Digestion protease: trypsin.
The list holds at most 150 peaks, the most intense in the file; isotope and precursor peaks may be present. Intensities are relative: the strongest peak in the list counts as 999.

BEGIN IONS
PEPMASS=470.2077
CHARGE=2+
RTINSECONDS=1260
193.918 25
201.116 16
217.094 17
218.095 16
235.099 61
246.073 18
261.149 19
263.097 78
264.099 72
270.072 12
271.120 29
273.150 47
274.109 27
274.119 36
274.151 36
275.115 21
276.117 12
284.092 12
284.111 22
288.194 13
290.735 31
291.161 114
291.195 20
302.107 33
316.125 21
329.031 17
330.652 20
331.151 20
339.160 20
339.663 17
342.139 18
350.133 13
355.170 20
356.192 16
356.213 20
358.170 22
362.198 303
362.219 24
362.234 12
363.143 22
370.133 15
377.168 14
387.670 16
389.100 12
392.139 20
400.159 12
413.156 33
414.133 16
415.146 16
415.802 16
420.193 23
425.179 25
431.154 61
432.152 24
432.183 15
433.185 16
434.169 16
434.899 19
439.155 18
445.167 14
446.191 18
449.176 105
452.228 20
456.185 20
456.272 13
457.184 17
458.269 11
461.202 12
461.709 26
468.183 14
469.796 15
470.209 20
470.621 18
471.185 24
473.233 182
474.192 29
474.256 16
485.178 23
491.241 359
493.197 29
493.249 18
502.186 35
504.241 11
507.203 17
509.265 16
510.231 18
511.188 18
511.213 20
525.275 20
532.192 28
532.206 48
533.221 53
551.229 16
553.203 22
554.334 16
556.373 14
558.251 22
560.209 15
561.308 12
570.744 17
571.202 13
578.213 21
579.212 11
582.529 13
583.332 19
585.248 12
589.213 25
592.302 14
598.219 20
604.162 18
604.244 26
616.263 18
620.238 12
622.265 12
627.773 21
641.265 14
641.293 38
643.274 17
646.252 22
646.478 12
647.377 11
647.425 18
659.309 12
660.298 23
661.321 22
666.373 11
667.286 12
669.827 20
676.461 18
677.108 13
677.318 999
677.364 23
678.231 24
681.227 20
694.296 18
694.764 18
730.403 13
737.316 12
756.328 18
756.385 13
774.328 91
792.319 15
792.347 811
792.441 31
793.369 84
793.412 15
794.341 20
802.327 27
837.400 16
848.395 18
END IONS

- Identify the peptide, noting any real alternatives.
  FDWEASGK - 0.99

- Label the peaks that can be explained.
  263.097 b2 | 273.150 y3-H2O | 291.161 y3 | 302.107 int(DW) | 316.125 int(WE) | 330.652 y6-NH3²⁺ | 339.160 y6²⁺ | 339.663 y6²⁺ isotope | 362.198 y4 | 387.670 y7-H2O²⁺ | 449.176 b3 | 461.202 precursor-H2O²⁺ | 470.209 precursor²⁺ | 473.233 y5-H2O | 474.192 int(WEAS) | 491.241 y5 | 502.186 int(DWEA) | 560.209 b4-H2O | 578.213 b4 | 579.212 b4 isotope | 659.309 y6-H2O | 660.298 y6-NH3 | 677.318 y6 | 774.328 y7-H2O | 792.347 y7

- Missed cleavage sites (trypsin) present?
  Missed sites: 0.

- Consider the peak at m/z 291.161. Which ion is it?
  m/z: 291.161 | Ion: y3 | Description: the last 3 residues (SGK), charge 1+

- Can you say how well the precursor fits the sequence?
  The error is -13.3 ppm relative to the theoretical m/z of 470.2140.